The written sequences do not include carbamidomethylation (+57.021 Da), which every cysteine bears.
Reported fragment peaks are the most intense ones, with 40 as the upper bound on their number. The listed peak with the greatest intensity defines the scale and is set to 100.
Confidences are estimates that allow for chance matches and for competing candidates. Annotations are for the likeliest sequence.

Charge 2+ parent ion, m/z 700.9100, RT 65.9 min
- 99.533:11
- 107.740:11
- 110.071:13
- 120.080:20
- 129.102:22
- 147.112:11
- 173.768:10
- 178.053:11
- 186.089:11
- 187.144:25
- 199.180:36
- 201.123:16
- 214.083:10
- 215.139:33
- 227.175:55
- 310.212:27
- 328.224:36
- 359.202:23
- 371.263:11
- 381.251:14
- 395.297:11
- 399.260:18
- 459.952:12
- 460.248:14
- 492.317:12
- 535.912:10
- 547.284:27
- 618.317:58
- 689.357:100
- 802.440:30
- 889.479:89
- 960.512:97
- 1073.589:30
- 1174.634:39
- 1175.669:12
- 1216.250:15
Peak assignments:
359.202: y3 +PSR
460.248: y4 +T
547.284: y5 +S
618.317: y6 +A
689.357: y7 +A
802.440: y8 +L
889.479: y9 +S
960.512: y10 +A
1073.589: y11 +L
1174.634: y12 +T
227.175: b2 +LL
328.224: b3 +T
310.212: b3-H2O
199.180: a2
187.144: LT-CO internal
201.123: SL internal
215.139: LT internal
399.260: LTLA internal
Peptide call: LLTLASLAASTPSR
P(correct): 99%
Alternative assignments: none close
Modified residues: none
Elemental formula: C61H109N17O20
Intensity explained: 77%
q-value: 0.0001
Source protein: Eukaryotic translation initiation factor 3 subunit M (ASPBRDRAFT_48622, A0A1L9U4R6)
Protein's organism: Aspergillus brasiliensis
Neutral mass: 1399.805 Da
Stretches of unproven order: P12-R14

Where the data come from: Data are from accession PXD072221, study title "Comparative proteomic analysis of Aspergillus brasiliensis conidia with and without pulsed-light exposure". Taxonomy: Aspergillus brasiliensis CBS 101740. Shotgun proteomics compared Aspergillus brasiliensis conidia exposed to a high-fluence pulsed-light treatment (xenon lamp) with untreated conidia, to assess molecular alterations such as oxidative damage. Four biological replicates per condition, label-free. Sample details: strain: CBS 101740; material: conidia; treatment: pulsed light; dose: 1.24 J/cm2. enzyme=trypsin. Instrument | Q Exactive HF.